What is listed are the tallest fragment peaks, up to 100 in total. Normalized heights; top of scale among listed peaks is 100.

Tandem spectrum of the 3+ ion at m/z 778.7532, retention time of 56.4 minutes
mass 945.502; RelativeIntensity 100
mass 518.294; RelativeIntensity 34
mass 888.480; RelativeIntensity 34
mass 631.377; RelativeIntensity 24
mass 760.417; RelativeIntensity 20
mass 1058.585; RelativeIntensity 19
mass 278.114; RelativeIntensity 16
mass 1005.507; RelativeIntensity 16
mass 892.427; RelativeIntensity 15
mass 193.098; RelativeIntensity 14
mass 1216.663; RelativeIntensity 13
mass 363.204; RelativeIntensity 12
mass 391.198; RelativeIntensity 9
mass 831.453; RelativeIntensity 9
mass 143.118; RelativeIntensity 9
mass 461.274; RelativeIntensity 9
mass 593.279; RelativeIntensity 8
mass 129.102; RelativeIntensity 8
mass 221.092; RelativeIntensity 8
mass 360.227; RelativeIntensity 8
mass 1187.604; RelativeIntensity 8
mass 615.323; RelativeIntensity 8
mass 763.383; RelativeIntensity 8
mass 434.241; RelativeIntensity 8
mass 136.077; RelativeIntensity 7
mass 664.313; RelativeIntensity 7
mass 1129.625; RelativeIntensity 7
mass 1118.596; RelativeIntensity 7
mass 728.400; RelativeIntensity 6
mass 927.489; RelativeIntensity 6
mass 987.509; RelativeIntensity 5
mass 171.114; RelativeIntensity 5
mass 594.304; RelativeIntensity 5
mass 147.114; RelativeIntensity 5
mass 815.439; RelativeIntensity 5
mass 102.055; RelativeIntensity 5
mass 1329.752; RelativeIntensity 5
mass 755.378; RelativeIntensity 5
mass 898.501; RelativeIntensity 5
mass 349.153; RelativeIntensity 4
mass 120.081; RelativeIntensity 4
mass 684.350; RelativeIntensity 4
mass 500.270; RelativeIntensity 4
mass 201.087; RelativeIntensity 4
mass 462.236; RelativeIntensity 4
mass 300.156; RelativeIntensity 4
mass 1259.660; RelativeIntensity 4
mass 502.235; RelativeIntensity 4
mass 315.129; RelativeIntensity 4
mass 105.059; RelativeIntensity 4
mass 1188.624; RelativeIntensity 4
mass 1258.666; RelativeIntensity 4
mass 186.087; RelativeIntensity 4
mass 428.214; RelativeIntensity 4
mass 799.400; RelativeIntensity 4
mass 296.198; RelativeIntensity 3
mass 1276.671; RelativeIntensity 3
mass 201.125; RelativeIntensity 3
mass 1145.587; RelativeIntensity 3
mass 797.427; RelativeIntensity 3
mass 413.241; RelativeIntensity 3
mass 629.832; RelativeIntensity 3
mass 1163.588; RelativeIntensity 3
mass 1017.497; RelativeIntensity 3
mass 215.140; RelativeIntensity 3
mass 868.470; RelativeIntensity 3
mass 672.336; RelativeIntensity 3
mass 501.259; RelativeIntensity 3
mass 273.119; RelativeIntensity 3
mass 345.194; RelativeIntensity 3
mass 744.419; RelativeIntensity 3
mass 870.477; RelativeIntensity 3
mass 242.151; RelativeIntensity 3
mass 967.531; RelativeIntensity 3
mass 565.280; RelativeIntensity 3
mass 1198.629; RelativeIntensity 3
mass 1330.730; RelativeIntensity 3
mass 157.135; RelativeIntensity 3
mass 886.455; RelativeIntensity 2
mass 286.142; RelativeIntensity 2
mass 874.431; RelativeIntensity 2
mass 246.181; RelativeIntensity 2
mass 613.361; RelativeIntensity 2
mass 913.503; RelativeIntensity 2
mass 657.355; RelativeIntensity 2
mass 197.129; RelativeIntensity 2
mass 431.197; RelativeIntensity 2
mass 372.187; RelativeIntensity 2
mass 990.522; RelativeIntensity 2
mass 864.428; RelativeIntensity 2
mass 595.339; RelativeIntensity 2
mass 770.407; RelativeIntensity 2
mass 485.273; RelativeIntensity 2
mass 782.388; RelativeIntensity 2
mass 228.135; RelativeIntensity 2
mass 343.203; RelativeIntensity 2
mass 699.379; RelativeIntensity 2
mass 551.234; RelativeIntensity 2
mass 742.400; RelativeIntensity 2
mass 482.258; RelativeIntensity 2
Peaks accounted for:
* 147.114 = y1
* 246.181 = y2
* 360.227 = y3
* 461.274 = y4
* 518.294 = y5
* 631.377 = y6
* 760.417 = y7
* 831.453 = y8
* 888.480 = y9
* 945.502 = y10
* 1058.585 = y11
* 1129.625 = y12
* 1216.663 = y13
* 1329.752 = y14
* 221.092 = b2
* 278.114 = b3
* 391.198 = b4
* 462.236 = b5
* 593.279 = b6
* 664.313 = b7
* 763.383 = b8
* 892.427 = b9
* 1005.507 = b10
* 1118.596 = b11
* 1276.671 = b13
* 129.102 = y1-H2O
* 343.203 = y3-NH3
* 613.361 = y6-H2O
* 870.477 = y9-H2O
* 927.489 = y10-H2O
* 987.509 = b10-H2O
* 1187.604 = b12-H2O
* 1258.666 = b13-H2O
* 193.098 = a2
* 363.204 = a4
* 434.241 = a5
* 565.280 = a6
* 864.428 = a9
* 143.118 = int(GI-CO)
* 171.114 = int(GI)
* 186.087 = int(GGA)
* 201.087 = int(AE)
* 201.125 = int(LS)
* 228.135 = int(IGG)
* 242.151 = int(GIA)
* 273.119 = int(GTN)
* 300.156 = int(AVE)
* 315.129 = int(GGAE)
* 372.187 = int(GTNV)
* 413.241 = int(AVEI)
* 431.197 = int(MAVE)
* 102.055 = immonium E
* 136.077 = immonium Y
* 1259.660 = b13-H2O M+1
Top hit: GYGIAMAVEILSAIGGAEIGTNVK
P(correct): 0.75
Runners-up: GYGIAMAVEILSAIGGAELGTNVK - 0.25
Observed mass: 2333.238 Da

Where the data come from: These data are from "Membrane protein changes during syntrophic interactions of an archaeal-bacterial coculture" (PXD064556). Species in the dataset: Nitratidesulfovibrio vulgaris str. Hildenborough and Methanococcus maripaludis S2. Recorded for this sample: treatment: monoculture; material: whole cells; medium: CCMA medium, anaerobic, 37 °C; time: stationary phase. For digestion, trypsin was used. Spectra were acquired by HCD fragmentation; the instrument was Orbitrap Exploris 480.